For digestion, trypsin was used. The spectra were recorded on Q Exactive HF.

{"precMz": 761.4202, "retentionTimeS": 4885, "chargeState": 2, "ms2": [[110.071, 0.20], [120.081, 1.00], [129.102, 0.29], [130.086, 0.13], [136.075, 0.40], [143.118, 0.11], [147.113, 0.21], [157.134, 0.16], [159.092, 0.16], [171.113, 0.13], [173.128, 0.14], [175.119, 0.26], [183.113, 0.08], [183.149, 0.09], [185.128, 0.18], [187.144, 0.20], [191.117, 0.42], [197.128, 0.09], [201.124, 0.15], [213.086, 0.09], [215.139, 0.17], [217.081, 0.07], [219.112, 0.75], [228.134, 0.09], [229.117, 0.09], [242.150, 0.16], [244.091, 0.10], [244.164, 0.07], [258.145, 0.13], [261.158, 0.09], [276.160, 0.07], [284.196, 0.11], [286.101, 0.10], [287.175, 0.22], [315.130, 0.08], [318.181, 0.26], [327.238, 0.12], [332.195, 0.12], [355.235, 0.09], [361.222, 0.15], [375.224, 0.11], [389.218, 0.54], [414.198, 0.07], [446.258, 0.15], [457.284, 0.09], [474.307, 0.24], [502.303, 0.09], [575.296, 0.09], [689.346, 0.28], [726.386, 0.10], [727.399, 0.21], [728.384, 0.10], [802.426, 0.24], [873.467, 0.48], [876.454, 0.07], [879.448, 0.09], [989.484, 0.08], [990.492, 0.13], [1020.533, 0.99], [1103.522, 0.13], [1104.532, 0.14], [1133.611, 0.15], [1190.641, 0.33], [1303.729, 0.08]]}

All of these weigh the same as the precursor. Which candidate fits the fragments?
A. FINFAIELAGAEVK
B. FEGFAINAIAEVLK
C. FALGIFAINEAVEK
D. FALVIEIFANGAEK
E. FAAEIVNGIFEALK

FALGIFAINEAVEK, choice C. Matches among the b and y ions: 4 for A, 1 for B, 16 for C, 6 for D and 4 for E.

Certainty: high, 99%
Peak identities:
- 120.081: imm. F
- 1020.533: y9
- 219.112: b2
- 389.218: b4
- 873.467: y8
- 191.117: a2
- 1190.641: y11
- 129.102: y1-H2O
- 689.346: y6
- 318.181: int(GIF)
- 802.426: y7
- 474.307: a5
- 147.113: y1
- 185.128: int(AL)
- 242.150: int(ALG)
- 157.134: int(AL-CO)
- 361.222: a4
- 201.124: int(VE-CO)
- 446.258: y4
- 1133.611: y10
- 258.145: y2-H2O
- 130.086: y1-NH3
- 171.113: int(LG)
- 332.195: b3
- 143.118: int(LG-CO)
- 375.224: y3
- 284.196: int(LGI)
- 244.091: int(NE)
- 261.158: int(IF)
- 575.296: y5
- 355.235: int(ALGI)
- 229.117: int(VE)
- 502.303: b5
- 228.134: int(IN)
- 1303.729: y12
- 315.130: int(NEA)
- 276.160: y2
- 414.198: int(NEAV)